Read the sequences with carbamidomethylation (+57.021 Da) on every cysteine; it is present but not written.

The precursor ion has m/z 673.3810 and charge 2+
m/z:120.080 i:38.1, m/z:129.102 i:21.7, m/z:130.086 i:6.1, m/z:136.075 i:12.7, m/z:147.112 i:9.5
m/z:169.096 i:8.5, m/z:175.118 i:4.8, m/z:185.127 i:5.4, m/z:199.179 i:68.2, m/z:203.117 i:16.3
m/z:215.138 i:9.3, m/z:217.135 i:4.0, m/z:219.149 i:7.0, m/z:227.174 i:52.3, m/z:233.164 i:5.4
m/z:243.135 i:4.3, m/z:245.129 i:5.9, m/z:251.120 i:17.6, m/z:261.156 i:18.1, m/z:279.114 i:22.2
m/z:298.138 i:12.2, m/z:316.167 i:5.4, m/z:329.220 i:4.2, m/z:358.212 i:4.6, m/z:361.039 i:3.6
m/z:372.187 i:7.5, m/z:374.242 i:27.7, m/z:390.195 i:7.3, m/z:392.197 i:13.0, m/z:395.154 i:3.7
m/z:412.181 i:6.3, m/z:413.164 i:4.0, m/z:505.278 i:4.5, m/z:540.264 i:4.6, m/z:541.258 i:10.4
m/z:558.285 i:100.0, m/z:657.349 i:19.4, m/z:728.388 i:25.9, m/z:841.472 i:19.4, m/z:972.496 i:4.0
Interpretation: LIFMIAVPAENK
Conf.: secure, 99%
PTMs: none; Molecular formula: C63H104N14O16S; Precursor error: -0.1 ppm
Ion assignments:
m/z:120.080 i:38.1 assignment:imm F, m/z:129.102 i:21.7 assignment:y1-H2O, m/z:130.086 i:6.1 assignment:y1-NH3, m/z:136.075 i:12.7 assignment:unassigned, m/z:147.112 i:9.5 assignment:y1
m/z:169.096 i:8.5 assignment:internal PA, m/z:175.118 i:4.8 assignment:unassigned, m/z:185.127 i:5.4 assignment:internal IA, m/z:199.179 i:68.2 assignment:a2, m/z:203.117 i:16.3 assignment:unassigned
m/z:215.138 i:9.3 assignment:unassigned, m/z:217.135 i:4.0 assignment:internal MI-CO, m/z:219.149 i:7.0 assignment:unassigned, m/z:227.174 i:52.3 assignment:b2, m/z:233.164 i:5.4 assignment:unassigned
m/z:243.135 i:4.3 assignment:unassigned, m/z:245.129 i:5.9 assignment:internal MI, m/z:251.120 i:17.6 assignment:internal FM-CO, m/z:261.156 i:18.1 assignment:y2, m/z:279.114 i:22.2 assignment:internal FM
m/z:298.138 i:12.2 assignment:internal PAE, m/z:316.167 i:5.4 assignment:internal MIA, m/z:329.220 i:4.2 assignment:unassigned, m/z:358.212 i:4.6 assignment:unassigned, m/z:361.039 i:3.6 assignment:unassigned
m/z:372.187 i:7.5 assignment:y3-H2O, m/z:374.242 i:27.7 assignment:b3, m/z:390.195 i:7.3 assignment:y3, m/z:392.197 i:13.0 assignment:internal IFM, m/z:395.154 i:3.7 assignment:unassigned
m/z:412.181 i:6.3 assignment:internal PAEN, m/z:413.164 i:4.0 assignment:unassigned, m/z:505.278 i:4.5 assignment:b4, m/z:540.264 i:4.6 assignment:unassigned, m/z:541.258 i:10.4 assignment:y5-NH3
m/z:558.285 i:100.0 assignment:y5, m/z:657.349 i:19.4 assignment:y6, m/z:728.388 i:25.9 assignment:y7, m/z:841.472 i:19.4 assignment:y8, m/z:972.496 i:4.0 assignment:unassigned

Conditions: Proteolysis was carried out with trypsin. The mass spectrometer used for acquisition was Q Exactive. Multiply charged fragments may be listed at their singly charged m/z, since the data were charge-deconvoluted.